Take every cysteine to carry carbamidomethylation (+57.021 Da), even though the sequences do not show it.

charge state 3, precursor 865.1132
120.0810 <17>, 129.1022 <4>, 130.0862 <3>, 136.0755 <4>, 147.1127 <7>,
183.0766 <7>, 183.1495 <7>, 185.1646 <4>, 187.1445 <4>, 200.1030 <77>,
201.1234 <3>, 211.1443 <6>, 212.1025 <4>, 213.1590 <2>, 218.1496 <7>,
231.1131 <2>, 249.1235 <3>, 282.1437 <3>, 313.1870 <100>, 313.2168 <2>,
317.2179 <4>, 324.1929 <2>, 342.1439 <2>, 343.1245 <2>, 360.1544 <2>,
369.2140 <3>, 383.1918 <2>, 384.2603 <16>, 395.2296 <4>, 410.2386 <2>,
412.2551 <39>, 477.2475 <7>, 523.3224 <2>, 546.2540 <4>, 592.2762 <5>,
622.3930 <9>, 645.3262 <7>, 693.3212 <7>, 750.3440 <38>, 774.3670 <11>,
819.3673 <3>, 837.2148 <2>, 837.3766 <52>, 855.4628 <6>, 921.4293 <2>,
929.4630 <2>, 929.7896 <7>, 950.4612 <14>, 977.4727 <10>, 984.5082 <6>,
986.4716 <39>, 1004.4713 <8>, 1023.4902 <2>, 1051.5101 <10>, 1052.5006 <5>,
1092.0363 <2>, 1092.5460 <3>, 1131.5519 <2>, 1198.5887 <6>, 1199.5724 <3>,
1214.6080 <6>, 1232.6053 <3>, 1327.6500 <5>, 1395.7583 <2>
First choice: AQLVPLPPSTYVEFTISGTDCVAK - confident, 99%
Monoisotopic mass: 2592.3145 Da; Precursor mass error: +1.2 ppm; Cleavages seen: 15 of 23; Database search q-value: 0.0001; Neutral mass: 2592.318 Da; Order taken from the database: A1-Q2, P5-L6, P7-E13
Identified fragments: 313.1870 -> b3, 200.1030 -> b2, 837.3766 -> y8, 412.2551 -> b4, 986.4716 -> y18^2+, 750.3440 -> y7, 120.0810 -> imm. F, 384.2603 -> a4, 950.4612 -> y9, 977.4727 -> y18-H2O^2+, 1051.5101 -> y10, 622.3930 -> b6, 693.3212 -> y6, 477.2475 -> y4, 183.1495 -> PL-CO internal, 183.0766 -> b2-NH3, 147.1127 -> y1, 218.1496 -> y2, 645.3262 -> PPSTYV internal, 211.1443 -> PL internal, 592.2762 -> y5, 136.0755 -> imm. Y, 185.1646 -> LV-CO internal, 395.2296 -> b4-NH3, 129.1022 -> y1-H2O, 546.2540 -> PPSTY internal, 317.2179 -> y3, 819.3673 -> y8-H2O, 282.1437 -> PPS internal, 249.1235 -> FT internal, 130.0862 -> y1-NH3, 201.1234 -> y2-NH3, 383.1918 -> PPST internal, 213.1590 -> LV internal, 1395.7583 -> b13, 231.1131 -> FT-H2O internal

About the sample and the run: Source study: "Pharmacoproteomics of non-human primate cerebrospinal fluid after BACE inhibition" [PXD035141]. Material from Macaca mulatta was analysed. Conditions of this sample: material: cerebrospinal fluid. The protease here was trypsin. Instrument and fragmentation method: Q Exactive, HCD.